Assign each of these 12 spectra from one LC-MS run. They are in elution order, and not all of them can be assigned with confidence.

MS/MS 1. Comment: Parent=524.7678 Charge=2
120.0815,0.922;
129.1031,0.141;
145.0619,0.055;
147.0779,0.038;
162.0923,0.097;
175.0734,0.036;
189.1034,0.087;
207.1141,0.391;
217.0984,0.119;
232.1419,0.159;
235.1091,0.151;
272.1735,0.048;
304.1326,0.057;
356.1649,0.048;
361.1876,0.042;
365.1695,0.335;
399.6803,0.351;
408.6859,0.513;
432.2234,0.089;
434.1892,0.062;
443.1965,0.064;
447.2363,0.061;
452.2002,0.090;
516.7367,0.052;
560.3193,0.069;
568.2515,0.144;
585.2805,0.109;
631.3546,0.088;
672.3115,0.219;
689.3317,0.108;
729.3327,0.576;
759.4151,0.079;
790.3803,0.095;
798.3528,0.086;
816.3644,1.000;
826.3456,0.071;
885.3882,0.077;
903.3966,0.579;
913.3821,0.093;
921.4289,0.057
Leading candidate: AAM[Oxidation]QALGQSR - 90%
Mods: oxidation on M3
Chemical formula: C41H73N15O15S
Calculated monoisotopic mass: 1047.5131 Da
Precursor mass error: +7.5 ppm
Bonds covered: 4 of 9
Protein: Protein TolQ (C3Y92_14125, A0A4P6HNF4)
Position in protein: 68-77
Observed mass: 1047.521 Da
Peak assignments: y4 (447.2363); y5 (560.3193); y6 (631.3546); y7 (759.4151); b6-NH3 (585.2805)

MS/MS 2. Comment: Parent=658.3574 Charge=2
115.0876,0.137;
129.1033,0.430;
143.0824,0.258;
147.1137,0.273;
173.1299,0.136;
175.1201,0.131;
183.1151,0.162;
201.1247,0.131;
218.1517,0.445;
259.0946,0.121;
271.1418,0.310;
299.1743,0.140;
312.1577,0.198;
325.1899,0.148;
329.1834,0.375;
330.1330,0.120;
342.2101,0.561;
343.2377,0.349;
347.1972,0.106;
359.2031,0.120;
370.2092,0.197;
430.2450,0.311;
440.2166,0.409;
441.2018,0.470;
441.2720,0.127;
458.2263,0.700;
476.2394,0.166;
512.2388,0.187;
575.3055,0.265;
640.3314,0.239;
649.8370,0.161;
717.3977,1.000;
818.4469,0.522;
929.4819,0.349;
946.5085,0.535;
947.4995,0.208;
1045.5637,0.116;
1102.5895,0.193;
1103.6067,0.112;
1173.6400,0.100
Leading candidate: AAAGVQTPGGYPVK - 99%
Mods: none
Chemical formula: C59H94N16O18
Calculated monoisotopic mass: 1314.6932 Da
Precursor mass error: +5.4 ppm
Bonds covered: 8 of 13
Protein: Thioredoxin reductase (C3Y92_14245, A0A4P6HQA0)
Position in protein: 245-258
Observed mass: 1314.700 Da
Peak assignments: y1 (147.1137); y3 (343.2377); y7 (717.3977); y7++ (359.2031); y8 (818.4469); y9 (946.5085); y10 (1045.5637); y11 (1102.5895); y12 (1173.6400); b2 (143.0824); b4 (271.1418); b5 (370.2092); y1-H2O (129.1033); y9-NH3 (929.4819); a2 (115.0876); parent-NH3++ (649.8370); internal-AAGV (299.1743); internal-VQT (329.1834)

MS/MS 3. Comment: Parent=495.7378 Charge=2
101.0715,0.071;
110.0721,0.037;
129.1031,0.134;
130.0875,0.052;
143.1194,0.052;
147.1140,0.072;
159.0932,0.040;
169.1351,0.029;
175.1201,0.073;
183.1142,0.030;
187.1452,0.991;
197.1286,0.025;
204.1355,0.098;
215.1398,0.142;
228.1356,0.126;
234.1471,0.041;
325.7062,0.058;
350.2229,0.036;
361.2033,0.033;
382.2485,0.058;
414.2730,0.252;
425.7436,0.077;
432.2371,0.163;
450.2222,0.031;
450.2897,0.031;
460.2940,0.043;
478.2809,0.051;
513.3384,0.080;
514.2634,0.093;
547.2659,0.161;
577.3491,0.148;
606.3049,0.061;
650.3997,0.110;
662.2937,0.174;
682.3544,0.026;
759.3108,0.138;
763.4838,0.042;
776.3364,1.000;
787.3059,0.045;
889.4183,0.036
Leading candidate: TLNDDAWR - 99%
Mods: none
Chemical formula: C42H63N13O15
Calculated monoisotopic mass: 989.4567 Da
Precursor mass error: +4.4 ppm
Bonds covered: 7 of 7
Protein: Glycosyl transferase family 1 domain-containing protein (C3Y92_19975, A0A4V0YRF0)
Position in protein: 451-458
Observed mass: 989.461 Da
Peak assignments: y1 (175.1201); y2 (361.2033); y3 (432.2371); y4 (547.2659); y5 (662.2937); y6 (776.3364); y7 (889.4183); b2 (215.1398); y6-NH3 (759.3108); b2-H2O (197.1286); a2 (187.1452); immonium W (159.0932)
Probably mixed in: AGVLHVPLGK/2 at m/z 495.81, with y1 (147.1140); y2 (204.1355); b3 (228.1356); y4 (414.2730); b5 (478.2809); b6 (577.3491); y6 (650.3997); y7 (763.4838)

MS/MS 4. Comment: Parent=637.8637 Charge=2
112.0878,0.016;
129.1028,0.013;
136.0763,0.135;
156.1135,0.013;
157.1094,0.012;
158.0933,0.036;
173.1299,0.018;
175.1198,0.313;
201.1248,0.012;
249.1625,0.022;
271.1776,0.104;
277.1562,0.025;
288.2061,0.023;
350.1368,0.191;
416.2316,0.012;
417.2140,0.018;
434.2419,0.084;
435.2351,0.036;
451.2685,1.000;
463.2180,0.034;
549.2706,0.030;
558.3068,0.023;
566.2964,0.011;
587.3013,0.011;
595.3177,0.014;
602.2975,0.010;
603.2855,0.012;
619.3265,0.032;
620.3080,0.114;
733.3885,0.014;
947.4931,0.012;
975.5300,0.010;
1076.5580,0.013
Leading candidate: SIVLGREMLEK - 60%
Observed mass: 1273.713 Da
Peak assignments: y8 (975.5300); b2 (201.1248); y1-H2O (129.1028); b8-NH3++ (435.2351); a2 (173.1299); immonium R-NH3 (112.0878)

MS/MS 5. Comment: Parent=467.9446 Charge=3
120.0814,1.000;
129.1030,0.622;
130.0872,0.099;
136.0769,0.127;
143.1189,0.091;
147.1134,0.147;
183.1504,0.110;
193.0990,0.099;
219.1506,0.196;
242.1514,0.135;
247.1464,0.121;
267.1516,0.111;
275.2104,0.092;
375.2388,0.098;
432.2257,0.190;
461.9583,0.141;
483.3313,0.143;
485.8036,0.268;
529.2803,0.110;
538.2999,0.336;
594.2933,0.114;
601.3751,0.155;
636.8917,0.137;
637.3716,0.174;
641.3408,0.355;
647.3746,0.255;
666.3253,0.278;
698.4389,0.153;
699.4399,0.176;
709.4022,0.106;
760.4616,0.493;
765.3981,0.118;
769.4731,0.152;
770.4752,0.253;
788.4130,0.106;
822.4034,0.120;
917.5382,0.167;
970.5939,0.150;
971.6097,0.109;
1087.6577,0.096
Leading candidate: VFANPIISADVKK - 99%
Mods: none
Chemical formula: C65H108N16O18
Calculated monoisotopic mass: 1400.8028 Da
Precursor mass error: +6.6 ppm
Bonds covered: 7 of 12
Protein: ATP synthase subunit delta (atpH, A0A4V0YR96)
Position in protein: 49-61
Observed mass: 1400.812 Da
Peak assignments: y1 (147.1134); y2 (275.2104); y6 (647.3746); y7 (760.4616); y9 (970.5939); y9++ (485.8036); b2 (247.1464); b4 (432.2257); b5 (529.2803); y1-H2O (129.1030); y1-NH3 (130.0872); a2 (219.1506); immonium F (120.0814)
Probably mixed in: HVGLSGDVVYTVR/3 at m/z 467.92, with y3 (375.2388); y4 (538.2999); y5 (637.3716); b7 (666.3253); b8 (765.3981)

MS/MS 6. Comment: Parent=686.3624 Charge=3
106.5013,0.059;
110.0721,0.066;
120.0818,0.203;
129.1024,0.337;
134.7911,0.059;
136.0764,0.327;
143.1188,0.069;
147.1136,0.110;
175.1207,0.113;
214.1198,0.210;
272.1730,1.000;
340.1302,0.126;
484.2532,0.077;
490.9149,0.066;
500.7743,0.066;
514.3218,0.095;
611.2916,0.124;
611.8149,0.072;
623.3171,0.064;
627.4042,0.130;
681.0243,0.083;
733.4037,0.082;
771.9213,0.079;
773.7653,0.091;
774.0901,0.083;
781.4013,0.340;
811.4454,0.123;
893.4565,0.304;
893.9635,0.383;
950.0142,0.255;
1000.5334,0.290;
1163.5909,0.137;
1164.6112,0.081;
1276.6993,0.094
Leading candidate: RLIMIGSNDYLGLSHDPR - 90%
Mods: none
Chemical formula: C89H145N27O27S
Calculated monoisotopic mass: 2056.0524 Da
Precursor mass error: +6.3 ppm
Bonds covered: 8 of 17
Protein: Glycine acetyltransferase (C3Y92_01700, A0A4V0YQE5)
Position in protein: 43-60
Observed mass: 2056.065 Da
Peak assignments: y1 (175.1207); y2 (272.1730); y5 (611.2916); y7 (781.4013); b4 (514.3218); b5 (627.4042); b9 (1000.5334); b9++ (500.7743); b10 (1163.5909); b11 (1276.6993); b16++ (893.4565); internal-SHD (340.1302); immonium H (110.0721); immonium Y (136.0764); b16++ isotope (893.9635)

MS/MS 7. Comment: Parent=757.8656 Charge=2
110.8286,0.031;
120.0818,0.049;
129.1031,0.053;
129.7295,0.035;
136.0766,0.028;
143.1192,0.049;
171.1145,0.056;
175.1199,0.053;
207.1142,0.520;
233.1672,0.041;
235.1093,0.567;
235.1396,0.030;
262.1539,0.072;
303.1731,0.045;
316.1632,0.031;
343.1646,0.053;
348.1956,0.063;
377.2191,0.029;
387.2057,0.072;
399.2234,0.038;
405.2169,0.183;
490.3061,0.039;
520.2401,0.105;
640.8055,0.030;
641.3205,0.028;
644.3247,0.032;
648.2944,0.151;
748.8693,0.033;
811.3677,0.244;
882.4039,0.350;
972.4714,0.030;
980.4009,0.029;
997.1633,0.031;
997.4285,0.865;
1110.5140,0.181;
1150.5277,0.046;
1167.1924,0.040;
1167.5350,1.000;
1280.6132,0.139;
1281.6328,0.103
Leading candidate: SFIGIDAYQEESR - 99%
Mods: none
Chemical formula: C66H99N17O24
Calculated monoisotopic mass: 1513.7049 Da
Precursor mass error: +7.8 ppm
Bonds covered: 10 of 12
Protein: Lipoprotein (C3Y92_07760, A0A4P6I0A1)
Position in protein: 24-36
Observed mass: 1513.717 Da
Peak assignments: y1 (175.1199); y2 (262.1539); y4 (520.2401); y5 (648.2944); y6 (811.3677); y7 (882.4039); y8 (997.4285); y9 (1110.5140); y10 (1167.5350); y11 (1280.6132); y11++ (640.8055); b2 (235.1093); b3 (348.1956); b4 (405.2169); y8-NH3 (980.4009); y10-NH3 (1150.5277); b4-H2O (387.2057); a2 (207.1142); a4 (377.2191); parent-H2O++ (748.8693); internal-IG-CO (143.1192); internal-IG (171.1145); internal-IGID (399.2234); immonium F (120.0818); immonium Y (136.0766)

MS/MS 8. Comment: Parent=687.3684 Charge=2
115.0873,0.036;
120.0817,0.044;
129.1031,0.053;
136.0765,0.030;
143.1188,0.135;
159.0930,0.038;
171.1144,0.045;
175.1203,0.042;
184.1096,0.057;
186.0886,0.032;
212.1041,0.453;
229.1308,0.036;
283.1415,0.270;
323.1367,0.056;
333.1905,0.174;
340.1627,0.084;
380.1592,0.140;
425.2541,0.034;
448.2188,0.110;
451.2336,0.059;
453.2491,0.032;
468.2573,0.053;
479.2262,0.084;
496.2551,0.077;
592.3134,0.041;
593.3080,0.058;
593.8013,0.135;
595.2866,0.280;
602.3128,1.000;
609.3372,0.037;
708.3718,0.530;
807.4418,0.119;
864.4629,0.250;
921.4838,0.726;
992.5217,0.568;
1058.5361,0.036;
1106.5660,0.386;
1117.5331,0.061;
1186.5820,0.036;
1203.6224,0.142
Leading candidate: GLPNAGGVLFDASR - 99%
Mods: none
Chemical formula: C60H96N18O19
Calculated monoisotopic mass: 1372.7099 Da
Precursor mass error: +9.0 ppm
Bonds covered: 11 of 13
Protein: 4Fe-4S ferredoxin-type domain-containing protein (C3Y92_14640, A0A4P6HNZ1)
Position in protein: 33-46
Observed mass: 1372.722 Da
Peak assignments: y1 (175.1203); y3 (333.1905); y4 (448.2188); y5 (595.2866); y6 (708.3718); y7 (807.4418); y8 (864.4629); y9 (921.4838); y10 (992.5217); y11 (1106.5660); y12 (1203.6224); y12++ (602.3128); b2 (171.1144); b5 (453.2491); y12-H2O++ (593.3080); y12-NH3++ (593.8013); a2 (143.1188); a5 (425.2541); internal-PN-CO (184.1096); internal-NA (186.0886); internal-PN (212.1041); internal-PNA (283.1415); internal-PNAG (340.1627); internal-PNAGGV (496.2551); immonium F (120.0817)

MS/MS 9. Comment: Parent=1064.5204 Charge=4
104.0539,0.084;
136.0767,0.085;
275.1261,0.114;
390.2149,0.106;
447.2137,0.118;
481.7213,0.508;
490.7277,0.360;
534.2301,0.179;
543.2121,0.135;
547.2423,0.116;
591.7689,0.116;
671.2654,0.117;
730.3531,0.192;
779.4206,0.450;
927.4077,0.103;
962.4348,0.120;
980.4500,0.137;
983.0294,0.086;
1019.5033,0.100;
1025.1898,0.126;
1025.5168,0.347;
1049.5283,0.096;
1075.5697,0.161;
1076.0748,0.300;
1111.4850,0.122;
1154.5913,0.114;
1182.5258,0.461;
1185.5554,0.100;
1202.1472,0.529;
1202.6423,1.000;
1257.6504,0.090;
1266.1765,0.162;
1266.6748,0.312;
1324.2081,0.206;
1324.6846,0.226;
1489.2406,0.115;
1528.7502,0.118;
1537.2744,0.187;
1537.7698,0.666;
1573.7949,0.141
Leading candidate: HHQMPVYSMAPDNTDQPGVWQERPVEFLSVPEQLHR - 90%
Mods: none
Chemical formula: C188H280N54O56S2
Calculated monoisotopic mass: 4254.0164 Da
Precursor mass error: +8.5 ppm
Bonds covered: 11 of 35
Protein: Phage repressor protein (C3Y92_11350, A0A4P6HKM5)
Position in protein: 104-139
Observed mass: 4254.052 Da
Peak assignments: y6 (779.4206); y6++ (390.2149); y17++ (1075.5697); y20++ (1202.1472); y21++ (1266.1765); y26++ (1537.2744); y26+++ (1025.1898); b2 (275.1261); b4 (534.2301); b6 (730.3531); b7++ (447.2137); b8 (980.4500); b8++ (490.7277); b9 (1111.4850); b10 (1182.5258); b10++ (591.7689); y21-NH3++ (1257.6504); y26-NH3++ (1528.7502); b8-H2O (962.4348); b8-H2O++ (481.7213); b9-H2O++ (547.2423); internal-PDNTD (543.2121); internal-PDNTDQ (671.2654); immonium M (104.0539); immonium Y (136.0767); y26+++ isotope (1025.5168); y17++ isotope (1076.0748); y20++ isotope (1202.6423); y21++ isotope (1266.6748); y26++ isotope (1537.7698)

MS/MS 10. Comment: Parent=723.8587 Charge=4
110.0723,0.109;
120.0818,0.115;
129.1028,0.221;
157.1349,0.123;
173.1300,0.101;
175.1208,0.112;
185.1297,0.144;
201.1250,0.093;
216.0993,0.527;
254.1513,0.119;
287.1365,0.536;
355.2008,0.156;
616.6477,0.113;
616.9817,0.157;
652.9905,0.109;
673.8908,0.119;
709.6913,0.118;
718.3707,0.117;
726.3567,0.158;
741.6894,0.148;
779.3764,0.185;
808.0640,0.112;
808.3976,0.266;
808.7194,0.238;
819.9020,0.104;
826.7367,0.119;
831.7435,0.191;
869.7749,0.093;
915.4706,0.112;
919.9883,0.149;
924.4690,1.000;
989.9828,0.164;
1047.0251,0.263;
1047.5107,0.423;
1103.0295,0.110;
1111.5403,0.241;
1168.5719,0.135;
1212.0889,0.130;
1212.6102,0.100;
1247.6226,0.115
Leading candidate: TNALASLENMPLWHERDISHSSVER - 90%
Mods: none
Chemical formula: C123H194N38O41S
Calculated monoisotopic mass: 2891.3984 Da
Precursor mass error: +2.5 ppm
Bonds covered: 9 of 24
Protein: Adenylosuccinate lyase (C3Y92_19930, A0A4P6HRR1)
Position in protein: 286-310
Observed mass: 2891.406 Da
Peak assignments: y1 (175.1208); y12++ (726.3567); y15++ (924.4690); y15+++ (616.6477); y18++ (1111.5403); y20+++ (808.0640); y21+++ (831.7435); b2 (216.0993); b3 (287.1365); b17++ (989.9828); y10-NH3 (1168.5719); y15-H2O++ (915.4706); y18-NH3++ (1103.0295); internal-AL-CO (157.1349); internal-SL-CO (173.1300); internal-AL (185.1297); internal-SL (201.1250); immonium H (110.0723); y15+++ isotope (616.9817); y20+++ isotope (808.3976)

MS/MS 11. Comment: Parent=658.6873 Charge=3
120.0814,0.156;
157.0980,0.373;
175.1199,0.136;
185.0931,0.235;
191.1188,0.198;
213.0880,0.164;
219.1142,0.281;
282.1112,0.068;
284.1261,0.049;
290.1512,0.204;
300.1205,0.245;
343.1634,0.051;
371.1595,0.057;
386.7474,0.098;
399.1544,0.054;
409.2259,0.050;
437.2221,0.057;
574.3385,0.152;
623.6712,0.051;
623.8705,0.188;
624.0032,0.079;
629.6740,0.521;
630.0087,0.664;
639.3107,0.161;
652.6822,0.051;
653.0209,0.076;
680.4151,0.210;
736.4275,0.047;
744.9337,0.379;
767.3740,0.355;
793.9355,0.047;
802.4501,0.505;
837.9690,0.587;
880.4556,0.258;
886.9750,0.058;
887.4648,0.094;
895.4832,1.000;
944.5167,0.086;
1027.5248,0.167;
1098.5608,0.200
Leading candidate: SPDADELVFLDRLAKER - 99%
Mods: none
Chemical formula: C86H140N24O29
Calculated monoisotopic mass: 1973.0218 Da
Precursor mass error: +9.2 ppm
Bonds covered: 10 of 16
Protein: Aminotransferase (C3Y92_04630, A0A4P6HJ19)
Position in protein: 338-354
Observed mass: 1973.040 Da
Peak assignments: y1 (175.1199); y6++ (386.7474); y9++ (574.3385); y10++ (623.8705); y11++ (680.4151); y12++ (744.9337); y13++ (802.4501); y14++ (837.9690); y15++ (895.4832); y16+++ (629.6740); b2 (185.0931); b3 (300.1205); b4 (371.1595); y12-NH3++ (736.4275); y13-NH3++ (793.9355); y15-NH3++ (886.9750); b3-H2O (282.1112); a2 (157.0980); a4 (343.1634); parent-H2O+++ (652.6822); internal-PD (213.0880); internal-PDA (284.1261); internal-PDAD (399.1544); immonium F (120.0814); y16+++ isotope (630.0087); parent-H2O+++ isotope (653.0209)
Probably mixed in: AFAFIQSETFR/2 at m/z 658.84, with b2 (219.1142); b3 (290.1512); b4 (437.2221); y5 (639.3107); y6 (767.3740); y7 (880.4556); y8 (1027.5248); y9 (1098.5608)

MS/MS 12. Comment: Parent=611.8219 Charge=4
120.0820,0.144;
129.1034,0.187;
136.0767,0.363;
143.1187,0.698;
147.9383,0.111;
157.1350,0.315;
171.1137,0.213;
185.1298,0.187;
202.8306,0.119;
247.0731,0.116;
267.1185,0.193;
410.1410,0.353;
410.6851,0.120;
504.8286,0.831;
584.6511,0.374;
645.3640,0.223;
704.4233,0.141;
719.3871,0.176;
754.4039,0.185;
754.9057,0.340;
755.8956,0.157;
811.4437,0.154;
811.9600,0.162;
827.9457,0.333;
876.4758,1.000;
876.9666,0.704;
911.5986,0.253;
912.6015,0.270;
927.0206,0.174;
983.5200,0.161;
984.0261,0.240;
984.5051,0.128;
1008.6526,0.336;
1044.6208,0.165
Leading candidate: ALYMDVPFAFPNRYVLDKER - 90%
Mods: none
Chemical formula: C114H170N28O30S
Calculated monoisotopic mass: 2443.2358 Da
Precursor mass error: +9.3 ppm
Bonds covered: 5 of 19
Protein: Heterodisulfide reductase subunit A (C3Y92_17700, A0A4P6I4P8)
Position in protein: 132-151
Observed mass: 2443.258 Da
Peak assignments: y12++ (754.4039); y13++ (827.9457); y14++ (876.4758); y14+++ (584.6511); y16++ (983.5200); b2 (185.1298); a2 (157.1350); internal-YMD (410.1410); immonium F (120.0820); immonium Y (136.0767); y16++ isotope (984.0261)

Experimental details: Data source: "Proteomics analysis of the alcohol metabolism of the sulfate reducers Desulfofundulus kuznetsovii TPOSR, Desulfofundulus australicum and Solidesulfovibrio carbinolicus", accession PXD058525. The sample: material: cells; genotype: wild type; treatment: electron donor: ethanol; dose: 20 mM; medium: sulfate basal medium with cobalt and vitamin B12; time: mid-exponential phase. Digested with trypsin. MS2 spectra: HCD, acquired on Orbitrap Exploris 480.